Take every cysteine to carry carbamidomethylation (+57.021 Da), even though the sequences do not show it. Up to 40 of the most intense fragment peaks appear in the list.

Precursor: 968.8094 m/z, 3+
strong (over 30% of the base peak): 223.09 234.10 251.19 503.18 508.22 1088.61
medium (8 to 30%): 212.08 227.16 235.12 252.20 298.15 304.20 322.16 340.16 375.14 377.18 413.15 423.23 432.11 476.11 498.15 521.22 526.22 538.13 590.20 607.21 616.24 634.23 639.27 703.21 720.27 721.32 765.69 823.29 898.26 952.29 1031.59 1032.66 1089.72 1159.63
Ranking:
#1 LHPEADLISGDVKPFSM(ox)VEGLDDTFR [0.90]
Mods: oxidation on M17 | Error: +1.8 ppm | Explained intensity: 35% | Bonds covered: 8 of 25 | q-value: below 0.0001 | Measured neutral mass: 2903.406 Da | Order taken from the database: L1-H2, P3-K13, P14-M17, G20-D22, F25-R26
Matched peaks:
* 322.16 = y_2
* 423.23 = y_3
* 212.08 = y_3++
* 538.13 = y_4
* 823.29 = y_7
* 952.29 = y_8
* 526.22 = y_9++
* 765.69 = y_13++
* 251.19 = b_2
* 304.20 = y_2-H2O
* 521.22 = y_4-NH3
* 223.09 = a_2

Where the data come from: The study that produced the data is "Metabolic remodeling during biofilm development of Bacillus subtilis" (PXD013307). Derived from Bacillus subtilis subsp. subtilis NCIB 3610 = ATCC 6051 = DSM 10. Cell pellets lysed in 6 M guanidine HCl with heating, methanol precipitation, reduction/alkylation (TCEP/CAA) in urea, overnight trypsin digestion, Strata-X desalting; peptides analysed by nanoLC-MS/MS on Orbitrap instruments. The protease used was trypsin. Fragmentation type: HCD. Fragments were measured at unit resolution, so match them within 0.5 m/z.